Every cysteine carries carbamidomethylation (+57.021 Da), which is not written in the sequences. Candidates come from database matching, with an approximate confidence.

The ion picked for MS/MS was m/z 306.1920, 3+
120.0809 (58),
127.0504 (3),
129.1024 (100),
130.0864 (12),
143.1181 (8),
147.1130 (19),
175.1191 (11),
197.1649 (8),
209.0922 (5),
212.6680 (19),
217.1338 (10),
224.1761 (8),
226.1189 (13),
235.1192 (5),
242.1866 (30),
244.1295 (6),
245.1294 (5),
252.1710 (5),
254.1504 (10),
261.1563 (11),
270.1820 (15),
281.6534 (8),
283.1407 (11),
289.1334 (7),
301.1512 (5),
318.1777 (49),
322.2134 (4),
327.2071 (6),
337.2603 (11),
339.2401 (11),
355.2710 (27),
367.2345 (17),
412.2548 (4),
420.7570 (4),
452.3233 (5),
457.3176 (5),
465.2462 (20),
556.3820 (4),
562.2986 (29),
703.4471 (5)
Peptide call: LKIPFGNK
Confidence in the match: 99%
PTMs: none | Elemental formula: C44H73N11O10 | Precursor mass error: -0.0 ppm | Matched intensity: 72% | Backbone bonds with an ion: 6 of 7 | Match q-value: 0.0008 | Protein's organism: Mus musculus | Observed mass: 915.554 Da
Ion assignments:
120.0809 → imm F
129.1024 → y1-H2O
130.0864 → y1-NH3
147.1130 → y1
217.1338 → internal PF-CO
224.1761 → b2-H2O
242.1866 → b2
244.1295 → y2-NH3
245.1294 → internal PF
261.1563 → y2
281.6534 → y5++
301.1512 → y3-NH3
318.1777 → y3
337.2603 → b3-H2O
339.2401 → internal KIP
355.2710 → b3
452.3233 → b4
465.2462 → y4
562.2986 → y5

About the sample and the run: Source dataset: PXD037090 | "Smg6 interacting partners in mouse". The biological source of the sample is Mus musculus. Experimental condition: material: chromatoid body from testis; genotype: control (Smg6 floxed, Ngn3-Cre negative); extract: DDX4 immunoprecipitation (chromatoid body isolation). Proteins were proteolysed with trypsin. Tandem mass spectra were obtained on LTQ Orbitrap Elite by means of HCD fragmentation.